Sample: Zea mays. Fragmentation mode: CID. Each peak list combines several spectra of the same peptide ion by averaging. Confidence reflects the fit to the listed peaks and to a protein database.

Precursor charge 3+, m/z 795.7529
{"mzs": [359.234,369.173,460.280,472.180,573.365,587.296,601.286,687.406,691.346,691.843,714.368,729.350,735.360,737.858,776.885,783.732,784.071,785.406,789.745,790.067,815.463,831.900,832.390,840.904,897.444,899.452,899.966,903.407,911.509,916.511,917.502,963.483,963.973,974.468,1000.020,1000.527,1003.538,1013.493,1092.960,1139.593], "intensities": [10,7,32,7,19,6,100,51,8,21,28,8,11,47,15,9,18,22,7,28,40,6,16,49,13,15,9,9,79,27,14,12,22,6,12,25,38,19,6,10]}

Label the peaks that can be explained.
359.23 -> y3, 369.17 -> b4-H2O, 460.28 -> y4, 472.18 -> PMDQ internal, 573.37 -> y5, 587.30 -> b6, 687.41 -> y6, 691.84 -> b13++, 729.35 -> y13-NH3++, 735.36 -> b14++, 737.86 -> y13++, 776.89 -> b15-H2O++, 789.75 -> precursor-H2O+++, 790.07 -> precursor-NH3+++, 815.46 -> y7, 840.90 -> b16-H2O++, 899.97 -> y16++, 911.51 -> b9, 916.51 -> y8, 917.50 -> y8 isotope, 963.48 -> b18++, 963.97 -> b18++ isotope, 1000.02 -> y18++, 1000.53 -> y18++ isotope, 1003.54 -> y9, 1139.59 -> b11

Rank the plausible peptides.
DASLSLKPVPMDQSTQNITAIR [confident, 99%]

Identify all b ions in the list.
b6, b9, b11, b13, b14 and b18.

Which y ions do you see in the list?
y3, y4, y5, y6, y7, y8, y9, y13, y16 and y18.

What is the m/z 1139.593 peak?
m/z 1139.593, ion b11, the first 11 residues (DASLSLKPVPM), charge 1+.